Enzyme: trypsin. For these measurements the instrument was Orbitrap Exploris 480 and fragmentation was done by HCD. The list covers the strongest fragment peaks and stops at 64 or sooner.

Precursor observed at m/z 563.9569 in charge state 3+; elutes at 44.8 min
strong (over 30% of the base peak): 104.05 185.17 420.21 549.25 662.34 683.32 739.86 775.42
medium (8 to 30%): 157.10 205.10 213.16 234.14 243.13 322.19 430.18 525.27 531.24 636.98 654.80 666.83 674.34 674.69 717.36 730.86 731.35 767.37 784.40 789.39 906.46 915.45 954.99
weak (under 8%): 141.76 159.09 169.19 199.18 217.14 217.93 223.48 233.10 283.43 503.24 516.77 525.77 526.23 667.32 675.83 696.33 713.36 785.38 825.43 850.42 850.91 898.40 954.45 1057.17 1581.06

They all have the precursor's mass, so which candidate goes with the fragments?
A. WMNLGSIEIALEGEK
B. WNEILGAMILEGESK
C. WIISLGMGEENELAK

(B)
How many b and y ions does each candidate match? 0 for A, 10 for B and 0 for C.

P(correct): 99%
Peak assignments: imm(M) 104.05, imm(W) 159.09, y2 234.14, EI internal 243.13, y4 420.21, b3 430.18, b4-NH3 526.23, y5-H2O 531.24, y5 549.25, y6 662.34, b6-NH3 696.33, b6 713.36, b7-NH3 767.37, y7 775.42, b7 784.40, b8-NH3 898.40, y8 906.46, b8 915.45